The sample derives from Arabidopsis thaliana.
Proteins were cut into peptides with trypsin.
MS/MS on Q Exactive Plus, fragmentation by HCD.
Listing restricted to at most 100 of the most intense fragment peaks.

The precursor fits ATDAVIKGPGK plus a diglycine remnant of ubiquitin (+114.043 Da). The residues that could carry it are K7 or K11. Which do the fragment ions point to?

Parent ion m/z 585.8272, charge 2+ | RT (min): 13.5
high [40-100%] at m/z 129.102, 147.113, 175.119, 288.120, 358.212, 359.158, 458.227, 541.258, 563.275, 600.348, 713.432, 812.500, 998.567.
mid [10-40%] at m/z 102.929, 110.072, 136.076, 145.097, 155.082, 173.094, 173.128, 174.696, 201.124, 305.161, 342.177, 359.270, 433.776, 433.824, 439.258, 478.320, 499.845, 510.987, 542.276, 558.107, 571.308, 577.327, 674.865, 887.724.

The assignment to K7 agrees with y1 at 147.113 and y4 at 358.212, while the assignment to K11 does not. The modification sits at K7, so the peptide is ATDAVIK(gg)GPGK.

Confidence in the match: 0.99
Marked peaks:
129.102,y1-H2O
145.097,a2
147.113,y1
155.082,b2-H2O
173.094,b2
288.120,b3
358.212,y4
359.158,b4
458.227,b5
571.308,b6
600.348,y5
713.432,y6
812.500,y7
998.567,y9